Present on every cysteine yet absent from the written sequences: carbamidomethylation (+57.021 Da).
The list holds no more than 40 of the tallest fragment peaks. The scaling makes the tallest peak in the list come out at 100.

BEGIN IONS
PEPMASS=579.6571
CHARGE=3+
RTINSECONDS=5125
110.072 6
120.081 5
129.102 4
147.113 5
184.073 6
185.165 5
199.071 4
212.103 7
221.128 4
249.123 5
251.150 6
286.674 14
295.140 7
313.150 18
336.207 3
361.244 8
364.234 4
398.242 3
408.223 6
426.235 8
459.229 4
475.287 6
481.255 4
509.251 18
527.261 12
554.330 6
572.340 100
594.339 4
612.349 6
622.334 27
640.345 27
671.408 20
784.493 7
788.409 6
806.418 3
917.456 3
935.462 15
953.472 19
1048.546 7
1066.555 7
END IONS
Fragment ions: 110.072 H immonium, 120.081 F immonium, 129.102 y_1-H2O, 147.113 y_1, 212.103 int PN, 249.123 a_2, 251.150 int LH, 286.674 y_5++, 295.140 int PNT-H2O, 313.150 int PNT, 336.207 y_6++, 361.244 y_3, 364.234 int LHL, 426.235 int PNTL, 475.287 y_4, 509.251 b_4-H2O, 527.261 b_4, 554.330 y_5-H2O, 572.340 y_5, 612.349 a_5, 622.334 b_5-H2O, 640.345 b_5, 671.408 y_6, 784.493 y_7, 806.418 b_7-H2O, 935.462 b_8-H2O, 953.472 b_8, 1048.546 b_9-H2O, 1066.555 b_9
Sequence: EFLHLPSEIVPNTLK
Probability correct: 99%
Other possibilities: none found
Molecular formula: C81H129N19O23; Calculated monoisotopic mass: 1735.9509 Da; Precursor mass error: -0.8 ppm; Matched intensity: 89%; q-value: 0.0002; Source protein: 40s ribosomal protein s10 (A0A0F7SJT0); Protein's organism: Phaffia rhodozyma; Observed mass: 1735.949 Da; Residues whose order the peaks leave open: E1-H4, P6-E8, T13-L14

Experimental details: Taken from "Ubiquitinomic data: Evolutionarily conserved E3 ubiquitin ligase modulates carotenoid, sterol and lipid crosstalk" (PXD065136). Organism(s): Phaffia rhodozyma. The sample: strain: CBS 6938; genotype: wild type; material: cells; time: 12 h culture; extract: K-ε-GG ubiquitin remnant peptide enrichment. Cleavage enzyme: trypsin. The measurements used Q Exactive HF-X as the mass spectrometer and HCD for fragmentation.